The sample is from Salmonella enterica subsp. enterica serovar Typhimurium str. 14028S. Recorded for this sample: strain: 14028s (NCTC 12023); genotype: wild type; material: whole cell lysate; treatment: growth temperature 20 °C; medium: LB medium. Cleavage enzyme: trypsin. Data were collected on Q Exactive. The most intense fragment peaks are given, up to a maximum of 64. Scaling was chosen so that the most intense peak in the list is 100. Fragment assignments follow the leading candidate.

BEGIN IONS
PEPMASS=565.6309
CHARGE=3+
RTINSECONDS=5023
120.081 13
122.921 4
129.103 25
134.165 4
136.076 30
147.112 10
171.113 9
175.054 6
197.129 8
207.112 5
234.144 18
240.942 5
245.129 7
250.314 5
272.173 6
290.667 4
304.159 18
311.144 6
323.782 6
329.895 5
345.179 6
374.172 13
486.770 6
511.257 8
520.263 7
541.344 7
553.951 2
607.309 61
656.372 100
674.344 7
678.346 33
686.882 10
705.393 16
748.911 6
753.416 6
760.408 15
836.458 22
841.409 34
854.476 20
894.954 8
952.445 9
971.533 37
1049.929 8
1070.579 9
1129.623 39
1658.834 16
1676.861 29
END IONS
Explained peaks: 147.112 (y1+) | 234.144 (y2+) | 607.309 (y5+) | 304.159 (y5++) | 678.346 (y6+) | 841.409 (y7+) | 520.263 (y9++) | 541.344 (b5+) | 656.372 (b6+) | 753.416 (b7+) | 854.476 (b8+) | 129.103 (y1-H2O+) | 345.179 (y3-H2O+) | 511.257 (y9-H2O++) | 836.458 (b8-H2O+) | 1070.579 (b10-H2O+) | 171.113 (internal IG) | 245.129 (internal PF) | 374.172 (internal PFE) | 120.081 (Imm-F) | 136.076 (Imm-Y)
Proposed peptide: IRIGTDPTYAPFESK - 0.99
Modifications: none; Precursor mass error: +2.0 ppm; Bond coverage: 8 of 14; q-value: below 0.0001; Residues the ladder does not order: I1-T5, P11-E13